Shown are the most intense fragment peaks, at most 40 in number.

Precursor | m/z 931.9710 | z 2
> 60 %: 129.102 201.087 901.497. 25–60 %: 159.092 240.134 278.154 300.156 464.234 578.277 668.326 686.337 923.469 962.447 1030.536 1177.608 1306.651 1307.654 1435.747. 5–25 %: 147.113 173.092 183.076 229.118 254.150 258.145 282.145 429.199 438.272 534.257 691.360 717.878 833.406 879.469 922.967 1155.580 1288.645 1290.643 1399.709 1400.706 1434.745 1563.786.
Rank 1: EAVEKEFEPLLNWMK (99%)
Calculated monoisotopic mass: 1861.9284 Da
Explained intensity: 94%
Bonds covered: 12 of 14
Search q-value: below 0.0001
Marked peaks:
129.102,y1-H2O
147.113,y1
159.092,immonium W
173.092,a2
183.076,b2-H2O
201.087,b2
229.118,int. VE
240.134,int. EK-H2O
258.145,int. EK
278.154,y2
282.145,b3-H2O
300.156,b3
429.199,b4
438.272,int. PLLN
464.234,y3
534.257,int. EKEF
578.277,y4
668.326,b6-H2O
686.337,b6
691.360,y5
717.878,y11(2+)
833.406,b7
901.497,y7
922.967,prec-H2O(2+)
923.469,prec-H2O(2+)+i
962.447,b8
1030.536,y8
1177.608,y9
1288.645,y10-H2O
1306.651,y10
1307.654,y10+i
1399.709,b12
1400.706,b12+i
1434.745,y11
1435.747,y11+i
1563.786,y12

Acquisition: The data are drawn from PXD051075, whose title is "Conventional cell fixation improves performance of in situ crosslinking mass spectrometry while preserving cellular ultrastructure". Species in the dataset: Escherichia coli and Homo sapiens. Experimental condition: strain: A549; material: cells; treatment: no fixation; dose: 1 mM labeling reagent; time: 30 min labeling; medium: Ham's F-12K with 10% FBS. Peptides were generated by digestion with trypsin. The spectra come from Orbitrap Eclipse, and fragmentation was by HCD.